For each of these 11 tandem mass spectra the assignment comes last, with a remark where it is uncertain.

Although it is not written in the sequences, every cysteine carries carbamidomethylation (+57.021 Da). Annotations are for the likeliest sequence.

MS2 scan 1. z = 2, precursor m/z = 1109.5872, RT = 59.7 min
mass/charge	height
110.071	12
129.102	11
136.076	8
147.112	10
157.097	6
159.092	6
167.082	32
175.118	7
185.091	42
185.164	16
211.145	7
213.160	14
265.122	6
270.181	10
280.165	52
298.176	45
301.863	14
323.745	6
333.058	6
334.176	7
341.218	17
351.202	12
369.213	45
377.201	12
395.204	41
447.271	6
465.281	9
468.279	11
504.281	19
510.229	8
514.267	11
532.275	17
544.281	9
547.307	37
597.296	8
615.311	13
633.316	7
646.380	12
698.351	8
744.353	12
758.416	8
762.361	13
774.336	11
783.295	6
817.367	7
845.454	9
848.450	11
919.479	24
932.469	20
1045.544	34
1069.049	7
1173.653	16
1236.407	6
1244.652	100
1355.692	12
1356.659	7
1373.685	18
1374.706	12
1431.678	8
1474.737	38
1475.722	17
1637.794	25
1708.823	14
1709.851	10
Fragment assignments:
m/z 147.112: y(1)
m/z 377.201: y(3)
m/z 547.307: y(5)
m/z 646.380: y(6)
m/z 848.450: y(7)
m/z 919.479: y(8)
m/z 1244.652: y(11)
m/z 1373.685: y(12)
m/z 1474.737: y(13)
m/z 1637.794: y(14)
m/z 1708.823: y(15)
m/z 213.160: b(2)
m/z 129.102: y(1)-H2O
m/z 1355.692: y(12)-H2O
m/z 1356.659: y(12)-NH3
m/z 185.164: a(2)
m/z 270.181: int VGL
m/z 280.165: int IPS-H2O
m/z 298.176: int IPS
m/z 369.213: int PSIA
m/z 532.275: int PSIAY
m/z 698.351: int PEVAW[+15.9949]V
m/z 136.076: Imm-Y
m/z 159.092: Imm-W
First choice: VIPSIAYTEPEVAW[+15.9949]VGLTEK
How sure: 90%

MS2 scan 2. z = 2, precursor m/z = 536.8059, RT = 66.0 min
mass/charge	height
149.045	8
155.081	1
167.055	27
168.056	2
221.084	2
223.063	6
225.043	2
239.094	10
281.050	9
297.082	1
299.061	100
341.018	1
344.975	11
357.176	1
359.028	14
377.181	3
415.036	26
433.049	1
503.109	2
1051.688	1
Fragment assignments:
m/z 377.181: y(4)
m/z 357.176: b(4)
First choice: GLDAILIPGGF
How sure: 60%

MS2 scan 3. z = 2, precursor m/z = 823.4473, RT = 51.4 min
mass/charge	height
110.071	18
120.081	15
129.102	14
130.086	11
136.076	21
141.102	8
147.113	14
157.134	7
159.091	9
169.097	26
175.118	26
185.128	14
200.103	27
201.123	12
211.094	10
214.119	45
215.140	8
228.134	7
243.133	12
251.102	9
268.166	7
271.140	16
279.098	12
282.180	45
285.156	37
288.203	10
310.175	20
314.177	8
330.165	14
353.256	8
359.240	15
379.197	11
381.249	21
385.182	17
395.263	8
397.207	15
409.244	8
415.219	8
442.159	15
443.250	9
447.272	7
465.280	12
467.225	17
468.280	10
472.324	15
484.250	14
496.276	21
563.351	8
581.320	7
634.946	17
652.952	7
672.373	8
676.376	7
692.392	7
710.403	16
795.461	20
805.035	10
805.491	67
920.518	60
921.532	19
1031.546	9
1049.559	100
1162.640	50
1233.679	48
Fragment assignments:
m/z 175.118: y(1)
m/z 288.203: y(2)
m/z 359.240: y(3)
m/z 472.324: y(4)
m/z 805.491: y(7)
m/z 920.518: y(8)
m/z 1049.559: y(9)
m/z 1162.640: y(10)
m/z 1233.679: y(11)
m/z 214.119: b(2)
m/z 285.156: b(3)
m/z 484.250: b(5)
m/z 1031.546: y(9)-H2O
m/z 672.373: y(12)-H2O++
m/z 467.225: b(5)-NH3
m/z 157.134: int AI-CO
m/z 185.128: int AI
m/z 200.103: int AQ
m/z 215.140: int IE-CO
m/z 243.133: int IE
m/z 271.140: int AQA
m/z 385.182: int NAQA
m/z 136.076: Imm-Y
First choice: VNAQAIEN[+0.9840]GYLLALR
How sure: 99%

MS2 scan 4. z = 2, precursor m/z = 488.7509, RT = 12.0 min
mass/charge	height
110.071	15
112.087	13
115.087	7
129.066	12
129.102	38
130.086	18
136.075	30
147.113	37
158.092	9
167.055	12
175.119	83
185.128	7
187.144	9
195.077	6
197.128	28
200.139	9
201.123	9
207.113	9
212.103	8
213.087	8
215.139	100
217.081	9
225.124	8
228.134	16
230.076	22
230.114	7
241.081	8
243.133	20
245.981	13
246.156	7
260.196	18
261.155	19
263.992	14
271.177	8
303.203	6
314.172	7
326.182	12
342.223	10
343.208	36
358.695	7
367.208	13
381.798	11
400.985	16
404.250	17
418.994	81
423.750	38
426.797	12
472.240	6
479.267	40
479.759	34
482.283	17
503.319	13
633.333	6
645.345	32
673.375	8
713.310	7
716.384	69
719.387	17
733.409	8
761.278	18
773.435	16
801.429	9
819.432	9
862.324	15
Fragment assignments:
m/z 147.113: y(1)
m/z 303.203: y(3)
m/z 404.250: y(4)
m/z 503.319: y(5)
m/z 719.387: y(7)
m/z 129.102: y(1)-H2O
m/z 130.086: y(1)-NH3
m/z 241.081: b(2)-NH3
m/z 713.310: b(7)-H2O
m/z 230.114: a(2)
First choice: QESEVTGVK
How sure: 90%

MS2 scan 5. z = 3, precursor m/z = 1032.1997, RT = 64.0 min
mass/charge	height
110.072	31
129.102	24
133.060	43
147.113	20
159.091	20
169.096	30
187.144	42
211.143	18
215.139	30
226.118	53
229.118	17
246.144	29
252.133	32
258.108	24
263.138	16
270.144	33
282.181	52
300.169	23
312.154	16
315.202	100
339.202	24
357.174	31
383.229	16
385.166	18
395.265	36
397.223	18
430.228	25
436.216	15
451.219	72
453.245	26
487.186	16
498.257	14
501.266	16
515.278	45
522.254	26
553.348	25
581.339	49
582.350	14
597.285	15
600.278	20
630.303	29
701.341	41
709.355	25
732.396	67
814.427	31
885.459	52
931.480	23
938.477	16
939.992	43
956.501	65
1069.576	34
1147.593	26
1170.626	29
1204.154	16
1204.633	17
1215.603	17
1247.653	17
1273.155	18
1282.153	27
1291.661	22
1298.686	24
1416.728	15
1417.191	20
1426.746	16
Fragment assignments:
m/z 147.113: y(1)
m/z 315.202: y(3)
m/z 430.228: y(4)
m/z 501.266: y(5)
m/z 630.303: y(6)
m/z 701.341: y(7)
m/z 814.427: y(8)
m/z 885.459: y(9)
m/z 956.501: y(10)
m/z 1069.576: y(11)
m/z 1170.626: y(12)
m/z 1298.686: y(13)
m/z 1426.746: y(14)
m/z 939.992: y(18)++
m/z 1215.603: b(12)
m/z 129.102: y(1)-H2O
m/z 938.477: y(10)-H2O
m/z 931.480: y(18)-NH3++
m/z 258.108: b(3)-H2O
m/z 357.174: b(4)-H2O
m/z 339.202: int QIP
m/z 453.245: int PQLN
m/z 709.355: int PQLNQQ
m/z 159.091: Imm-W
First choice: SSTVAGLN[+0.9840]GWQIPQLNQQTLAALAEADPAK isolated at M+1
How sure: 85%

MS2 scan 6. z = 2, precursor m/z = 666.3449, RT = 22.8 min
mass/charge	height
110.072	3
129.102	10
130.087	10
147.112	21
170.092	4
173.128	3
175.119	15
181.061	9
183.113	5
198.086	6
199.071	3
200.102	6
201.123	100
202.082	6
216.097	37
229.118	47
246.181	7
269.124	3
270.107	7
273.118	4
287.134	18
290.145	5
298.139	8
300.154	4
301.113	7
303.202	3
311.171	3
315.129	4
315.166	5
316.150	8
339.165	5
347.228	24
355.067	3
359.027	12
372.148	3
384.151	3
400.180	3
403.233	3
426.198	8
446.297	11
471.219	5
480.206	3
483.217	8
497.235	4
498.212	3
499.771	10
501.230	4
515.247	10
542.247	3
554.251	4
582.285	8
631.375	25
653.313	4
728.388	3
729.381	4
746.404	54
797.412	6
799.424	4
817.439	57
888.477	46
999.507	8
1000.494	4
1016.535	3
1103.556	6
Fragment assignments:
m/z 147.112: y(1)
m/z 246.181: y(2)
m/z 347.228: y(3)
m/z 446.297: y(4)
m/z 631.375: y(6)
m/z 746.404: y(7)
m/z 817.439: y(8)
m/z 888.477: y(9)
m/z 1016.535: y(10)
m/z 229.118: b(2)
m/z 316.150: b(3)
m/z 515.247: b(5)
m/z 129.102: y(1)-H2O
m/z 130.087: y(1)-NH3
m/z 728.388: y(7)-H2O
m/z 729.381: y(7)-NH3
m/z 799.424: y(8)-H2O
m/z 999.507: y(10)-NH3
m/z 499.771: y(10)-H2O++
m/z 298.139: b(3)-H2O
m/z 426.198: b(4)-H2O
m/z 497.235: b(5)-H2O
m/z 201.123: a(2)
m/z 198.086: int SQ-H2O
m/z 200.102: int QA
m/z 216.097: int SQ
m/z 269.124: int SQA-H2O
m/z 287.134: int SQA
m/z 301.113: int N[+0.9840]GQ
m/z 315.129: int AAN[+0.9840]G
m/z 372.148: int AN[+0.9840]GQ
m/z 400.180: int N[+0.9840]GQV
First choice: DLSQAAN[+0.9840]GQVTVK
How sure: 99%

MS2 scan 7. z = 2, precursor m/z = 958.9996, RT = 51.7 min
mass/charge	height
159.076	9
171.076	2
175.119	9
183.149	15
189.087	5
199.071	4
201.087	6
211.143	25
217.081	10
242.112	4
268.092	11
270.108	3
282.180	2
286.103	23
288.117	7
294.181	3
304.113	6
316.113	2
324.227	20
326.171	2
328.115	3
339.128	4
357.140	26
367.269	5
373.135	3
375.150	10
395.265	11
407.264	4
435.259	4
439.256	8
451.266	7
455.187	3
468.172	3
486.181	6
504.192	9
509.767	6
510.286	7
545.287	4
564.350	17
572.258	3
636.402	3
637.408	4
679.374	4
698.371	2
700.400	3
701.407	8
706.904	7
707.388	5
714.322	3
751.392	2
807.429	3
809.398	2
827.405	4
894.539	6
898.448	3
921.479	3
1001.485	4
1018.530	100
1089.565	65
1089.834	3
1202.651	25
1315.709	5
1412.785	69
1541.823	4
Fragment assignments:
m/z 175.119: y(1)
m/z 451.266: y(3)
m/z 564.350: y(4)
m/z 679.374: y(5)
m/z 807.429: y(6)
m/z 921.479: y(7)
m/z 1018.530: y(8)
m/z 509.767: y(8)++
m/z 1089.565: y(9)
m/z 545.287: y(9)++
m/z 1202.651: y(10)
m/z 1412.785: y(12)
m/z 706.904: y(12)++
m/z 1541.823: y(13)
m/z 217.081: b(2)
m/z 304.113: b(3)
m/z 375.150: b(4)
m/z 504.192: b(5)
m/z 714.322: b(7)
m/z 827.405: b(8)
m/z 898.448: b(9)
m/z 199.071: b(2)-H2O
m/z 286.103: b(3)-H2O
m/z 357.140: b(4)-H2O
m/z 486.181: b(5)-H2O
m/z 809.398: b(8)-H2O
m/z 189.087: a(2)
m/z 159.076: int SA
m/z 183.149: int PL-CO
m/z 201.087: int AE
m/z 211.143: int PL
m/z 270.108: int SAE-H2O
m/z 282.180: int LAP
m/z 288.117: int SAE
m/z 324.227: int PLL
m/z 395.265: int PLLA
m/z 455.187: int PNQD
First choice: DTSAEPLLAPNQDIYLR isolated at M+1
How sure: 99%

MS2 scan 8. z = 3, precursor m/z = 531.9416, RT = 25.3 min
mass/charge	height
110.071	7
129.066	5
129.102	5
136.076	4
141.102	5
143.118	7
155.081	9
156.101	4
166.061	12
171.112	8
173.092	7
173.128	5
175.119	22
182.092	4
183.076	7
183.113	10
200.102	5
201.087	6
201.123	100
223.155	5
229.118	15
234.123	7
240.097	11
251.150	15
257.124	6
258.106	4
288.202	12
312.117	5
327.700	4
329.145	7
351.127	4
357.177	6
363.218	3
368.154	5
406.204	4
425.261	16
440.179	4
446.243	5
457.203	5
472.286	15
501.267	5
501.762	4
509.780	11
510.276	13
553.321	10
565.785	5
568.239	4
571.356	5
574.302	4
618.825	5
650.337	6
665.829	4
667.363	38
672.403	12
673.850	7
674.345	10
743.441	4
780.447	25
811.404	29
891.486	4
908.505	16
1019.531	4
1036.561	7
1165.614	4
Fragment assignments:
m/z 175.119: y(1)
m/z 288.202: y(2)
m/z 425.261: y(3)
m/z 553.321: y(4)
m/z 667.363: y(5)
m/z 780.447: y(6)
m/z 908.505: y(7)
m/z 1036.561: y(8)
m/z 1165.614: y(9)
m/z 618.825: y(10)++
m/z 229.118: b(2)
m/z 357.177: b(3)
m/z 650.337: y(5)-NH3
m/z 891.486: y(7)-NH3
m/z 446.243: y(7)-NH3++
m/z 1019.531: y(8)-NH3
m/z 510.276: y(8)-NH3++
m/z 574.302: y(9)-H2O++
m/z 673.850: y(11)-H2O++
m/z 674.345: y(11)-NH3++
m/z 201.123: a(2)
m/z 173.092: int AE-CO
m/z 183.076: int AE-H2O
m/z 200.102: int QA
m/z 201.087: int AE
m/z 223.155: int HI-CO
m/z 240.097: int EQ-H2O
m/z 251.150: int HI
m/z 257.124: int QQ
m/z 258.106: int EQ
m/z 329.145: int QAE
m/z 457.203: int QAEQ
m/z 110.071: Imm-H
First choice: DLQAEQQINQHIR isolated at M+1
How sure: 98%

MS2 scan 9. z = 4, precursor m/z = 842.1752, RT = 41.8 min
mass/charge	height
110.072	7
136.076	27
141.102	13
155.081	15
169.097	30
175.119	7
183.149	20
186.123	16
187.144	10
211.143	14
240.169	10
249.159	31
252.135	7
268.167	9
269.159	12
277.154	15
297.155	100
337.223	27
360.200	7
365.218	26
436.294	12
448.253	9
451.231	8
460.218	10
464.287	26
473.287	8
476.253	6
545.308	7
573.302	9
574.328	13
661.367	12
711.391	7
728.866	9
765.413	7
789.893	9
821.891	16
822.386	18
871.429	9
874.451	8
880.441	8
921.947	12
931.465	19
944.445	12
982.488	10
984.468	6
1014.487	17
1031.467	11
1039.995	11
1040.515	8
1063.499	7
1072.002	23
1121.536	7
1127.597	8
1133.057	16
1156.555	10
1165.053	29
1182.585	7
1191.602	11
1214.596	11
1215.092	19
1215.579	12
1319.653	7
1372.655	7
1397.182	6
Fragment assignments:
m/z 175.119: y(1)
m/z 360.200: y(3)
m/z 473.287: y(4)
m/z 574.328: y(5)
m/z 711.391: y(6)
m/z 874.451: y(7)
m/z 1191.602: y(10)
m/z 1319.653: y(11)
m/z 728.866: y(12)++
m/z 821.891: y(14)++
m/z 871.429: y(15)++
m/z 921.947: y(16)++
m/z 1014.487: y(18)++
m/z 1072.002: y(19)++
m/z 1121.536: y(20)++
m/z 1165.053: y(21)++
m/z 1214.596: y(22)++
m/z 931.465: y(26)+++
m/z 277.154: b(2)
m/z 573.302: b(5)
m/z 1127.597: y(10)-CH4SO
m/z 789.893: y(14)-CH4SO++
m/z 982.488: y(18)-CH4SO++
m/z 1063.499: y(19)-NH3++
m/z 1133.057: y(21)-CH4SO++
m/z 1156.555: y(21)-NH3++
m/z 1182.585: y(22)-CH4SO++
m/z 249.159: a(2)
m/z 545.308: a(5)
m/z 252.135: int PGP
m/z 268.167: int GPI
m/z 297.155: int PAQ
m/z 365.218: int PGPI
m/z 451.231: int PAQPG
m/z 464.287: int PGPIV
m/z 110.072: Imm-H
m/z 136.076: Imm-Y
m/z 822.386: y(14)++ 13C
m/z 1215.092: y(22)++ 13C
First choice: YLPAQPGPIVSVDGQTVGEHQGLM[+15.9949]YHTLGQR isolated at M+1
How sure: 99%

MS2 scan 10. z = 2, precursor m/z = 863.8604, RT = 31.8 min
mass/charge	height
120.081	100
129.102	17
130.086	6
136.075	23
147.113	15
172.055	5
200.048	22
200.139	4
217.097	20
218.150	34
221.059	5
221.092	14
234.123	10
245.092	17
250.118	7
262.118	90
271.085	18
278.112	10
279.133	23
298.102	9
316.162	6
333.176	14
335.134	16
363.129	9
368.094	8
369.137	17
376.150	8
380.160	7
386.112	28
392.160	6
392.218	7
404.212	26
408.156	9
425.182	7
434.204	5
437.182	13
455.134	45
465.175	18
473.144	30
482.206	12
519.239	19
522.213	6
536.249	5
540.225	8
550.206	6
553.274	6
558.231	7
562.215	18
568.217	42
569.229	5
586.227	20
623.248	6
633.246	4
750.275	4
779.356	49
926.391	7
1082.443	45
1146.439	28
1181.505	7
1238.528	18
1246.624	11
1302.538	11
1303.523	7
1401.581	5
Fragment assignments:
m/z 147.113: y(1)
m/z 218.150: y(2)
m/z 333.176: y(3)
m/z 404.212: y(4)
m/z 519.239: y(5)
m/z 779.356: y(7)
m/z 926.391: y(8)
m/z 1146.439: y(10)
m/z 1302.538: y(12)
m/z 262.118: b(2)
m/z 425.182: b(3)
m/z 482.206: b(4)
m/z 129.102: y(1)-H2O
m/z 130.086: y(1)-NH3
m/z 200.139: y(2)-H2O
m/z 1082.443: y(10)-CH4SO
m/z 1181.505: y(11)-CH4SO
m/z 1238.528: y(12)-CH4SO
m/z 245.092: b(2)-NH3
m/z 408.156: b(3)-NH3
m/z 465.175: b(4)-NH3
m/z 234.123: a(2)
m/z 221.059: int GM[+31.9898]
m/z 221.092: int YG
m/z 250.118: int NY-CO
m/z 278.112: int NY
m/z 335.134: int NYG
m/z 368.094: int GM[+31.9898]M[+15.9949]
m/z 376.150: int PYD
m/z 434.204: int NYGV
m/z 562.215: int PYDAD
m/z 633.246: int PYDADA
m/z 120.081: Imm-F
m/z 136.075: Imm-Y
First choice: FNYGVGM[+31.9898]M[+15.9949]PYDADAK
How sure: 90%

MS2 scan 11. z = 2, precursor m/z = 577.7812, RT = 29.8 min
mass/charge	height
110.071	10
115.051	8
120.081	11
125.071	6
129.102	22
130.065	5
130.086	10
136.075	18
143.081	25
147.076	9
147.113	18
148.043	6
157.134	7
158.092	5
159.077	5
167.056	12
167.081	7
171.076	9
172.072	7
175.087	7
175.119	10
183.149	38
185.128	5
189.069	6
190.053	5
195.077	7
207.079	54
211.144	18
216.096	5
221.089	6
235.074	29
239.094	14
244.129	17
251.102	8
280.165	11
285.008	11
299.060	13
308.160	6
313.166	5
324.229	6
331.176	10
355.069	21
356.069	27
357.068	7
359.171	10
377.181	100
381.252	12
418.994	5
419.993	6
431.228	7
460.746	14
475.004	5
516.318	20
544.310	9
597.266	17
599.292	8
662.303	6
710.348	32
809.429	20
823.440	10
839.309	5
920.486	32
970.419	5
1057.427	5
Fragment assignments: nothing assigned
First choice: not identified

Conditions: The sample was digested using trypsin. Instrument: Q Exactive; fragmentation: HCD.